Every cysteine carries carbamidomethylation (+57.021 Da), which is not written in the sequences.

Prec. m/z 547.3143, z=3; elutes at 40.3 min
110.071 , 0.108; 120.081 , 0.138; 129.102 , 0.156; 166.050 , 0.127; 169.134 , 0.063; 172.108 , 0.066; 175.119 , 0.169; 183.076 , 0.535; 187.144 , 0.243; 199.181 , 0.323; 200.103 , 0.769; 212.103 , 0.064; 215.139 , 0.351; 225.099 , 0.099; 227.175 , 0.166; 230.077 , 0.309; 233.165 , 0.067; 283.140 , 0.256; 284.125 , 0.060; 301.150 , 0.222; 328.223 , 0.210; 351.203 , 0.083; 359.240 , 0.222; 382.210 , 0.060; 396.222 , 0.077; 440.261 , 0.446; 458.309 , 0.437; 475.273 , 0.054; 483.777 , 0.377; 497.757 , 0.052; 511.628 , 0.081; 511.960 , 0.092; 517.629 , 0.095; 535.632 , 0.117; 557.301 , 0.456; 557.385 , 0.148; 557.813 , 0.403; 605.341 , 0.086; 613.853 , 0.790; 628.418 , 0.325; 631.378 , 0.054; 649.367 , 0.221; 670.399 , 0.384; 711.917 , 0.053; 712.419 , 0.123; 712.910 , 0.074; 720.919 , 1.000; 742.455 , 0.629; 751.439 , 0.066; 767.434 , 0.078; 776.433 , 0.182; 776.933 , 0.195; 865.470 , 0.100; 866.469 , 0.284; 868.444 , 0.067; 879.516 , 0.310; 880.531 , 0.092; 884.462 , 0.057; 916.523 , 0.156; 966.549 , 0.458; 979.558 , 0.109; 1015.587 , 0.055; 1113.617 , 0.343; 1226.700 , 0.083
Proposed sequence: AQTLLFSHNAVVALR, 99%
Modified residues: none | Monoisotopic mass: 1638.9206 Da | Cleavages seen: 11 of 14 | Precursor neutral mass: 1638.921 Da | Order taken from the database: A1-Q2, A10-V11, A13-L14
Fragment annotation:
y13^2 720.919
y11^2 613.853
b2 200.103
y7 742.455
b2-17 183.076
y9 966.549
y8^2 440.261
y4 458.309
y12^2 670.399
y9^2 483.777
int(TL) 215.139
y10 1113.617
y6 628.418
int(LL-28) 199.181
y8 879.516
b3-18 283.140
int(TL-28) 187.144
b3 301.150
y3 359.240
int(TLL) 328.223
y14-17^2 M+1 776.933
y14-17^2 776.433
y1 175.119
int(LL) 227.175
immonium F 120.081
immonium H 110.071
int(SH) 225.099
y11-17^2 605.341
y11 1226.700
b4-18 396.222
a2 172.108
b3-17 284.125
y13-18^2 711.917
b9-18^2 497.757

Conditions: Experimental condition: run type: standard. MS2 fragmentation method: HCD. These are synthetic peptides, not a digest.